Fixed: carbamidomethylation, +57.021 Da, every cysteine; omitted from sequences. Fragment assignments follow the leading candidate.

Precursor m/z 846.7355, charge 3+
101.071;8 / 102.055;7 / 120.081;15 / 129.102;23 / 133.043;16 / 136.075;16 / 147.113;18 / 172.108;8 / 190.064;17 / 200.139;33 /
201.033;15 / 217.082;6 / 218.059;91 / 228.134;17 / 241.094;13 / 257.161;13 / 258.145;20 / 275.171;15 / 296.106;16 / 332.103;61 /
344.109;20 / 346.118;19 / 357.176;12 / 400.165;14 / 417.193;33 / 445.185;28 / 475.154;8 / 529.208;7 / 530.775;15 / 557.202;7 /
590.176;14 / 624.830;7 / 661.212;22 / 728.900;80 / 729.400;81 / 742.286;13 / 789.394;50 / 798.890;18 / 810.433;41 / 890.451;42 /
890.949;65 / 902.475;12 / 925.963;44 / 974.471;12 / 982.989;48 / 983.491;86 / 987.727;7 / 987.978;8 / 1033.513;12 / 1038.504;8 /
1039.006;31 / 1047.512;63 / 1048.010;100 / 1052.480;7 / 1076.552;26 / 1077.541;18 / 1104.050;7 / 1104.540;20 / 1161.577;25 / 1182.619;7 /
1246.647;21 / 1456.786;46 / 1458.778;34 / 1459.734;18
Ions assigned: {"101.071": "imm Q", "102.055": "imm E", "129.102": "y1-H2O", "133.043": "imm C(cam)", "136.075": "imm Y", "147.113": "y1", "190.064": "a2", "200.139": "internal NI-CO", "218.059": "b2", "228.134": "internal NI", "257.161": "y2-H2O", "258.145": "y2-NH3", "275.171": "y2", "332.103": "b3", "346.118": "internal NAC", "357.176": "internal NIE", "417.193": "a4", "445.185": "b4", "557.202": "b5-NH3", "728.900": "y13++", "729.400": "y13++ 13C", "742.286": "b7-NH3", "810.433": "y14++", "890.451": "y15++", "890.949": "y15++ 13C", "925.963": "y16++", "974.471": "y17-NH3++", "982.989": "y17++", "983.491": "y17++ 13C", "1038.504": "y18-H2O++", "1039.006": "y18-NH3++", "1047.512": "y18++", "1048.010": "y18++ 13C", "1076.552": "y9", "1104.050": "y19++", "1246.647": "y11", "1456.786": "y13"}
Putative peptide: GCNIENACYPLGICAERTAIQK (99%)
Modifications: only the fixed ones; Elemental formula: C105H172N32O35S3; Share of listed intensity explained: 75%; Bond coverage: 12 of 21; From protein: Cytidine deaminase (CDA, P32320); Location: 52-73; Organism: Homo sapiens; Neutral mass: 2537.185 Da; Order not fixed by the main ion series: G1-C2, P10-L11, G12-I13, C14-I20

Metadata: Sample species: Homo sapiens. Experimental condition: method: Q Exactive, LC-MS/MS. Proteins were cut into peptides with trypsin. Fragmentation mode: HCD.